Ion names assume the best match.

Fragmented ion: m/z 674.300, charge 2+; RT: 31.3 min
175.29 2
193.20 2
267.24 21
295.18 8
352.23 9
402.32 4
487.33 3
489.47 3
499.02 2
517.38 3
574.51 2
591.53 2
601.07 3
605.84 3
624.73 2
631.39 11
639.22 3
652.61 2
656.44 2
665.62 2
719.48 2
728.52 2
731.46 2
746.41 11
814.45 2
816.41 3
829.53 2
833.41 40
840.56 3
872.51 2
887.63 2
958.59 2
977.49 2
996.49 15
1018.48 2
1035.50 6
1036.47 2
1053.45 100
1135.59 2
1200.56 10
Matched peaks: {"y3 +NLR": 402.32, "y4 +D": 517.38, "y5 +N": 631.39, "y6 +D": 746.41, "y7 +S": 833.41, "y8 +Y": 996.49, "y9 +G": 1053.45, "y10 +F": 1200.56, "y10++": 601.07, "b2 +FF": 295.18, "b3 +G": 352.23, "y6-H2O": 728.52, "y7-NH3": 816.41, "y9-H2O": 1035.50, "a2": 267.24, "a4": 487.33}
Leading candidate: FFGYSDNDNLR - almost certain
Modifications: none
Chemical formula: C60H82N16O20
Calculated monoisotopic mass: 1346.5891 Da
Cleavages seen: 8 of 10
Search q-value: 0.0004
Residues the ladder does not order: N9-R11

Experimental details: Experimental condition: run type: fraction series; organism: Candidatus Nanohaloarchaeum antarcticus with Halorubrum lacusprofundi (enrichment co-culture); material: cells (whole cell protein extract); extract: SDS-PAGE gel slice, in-gel trypsin digest; fraction: gel slice below 52 kDa. Cleavage enzyme: trypsin. Analysis was carried out on Orbitrap Fusion Lumos. MS2 resolution: low (0.5 m/z tolerance).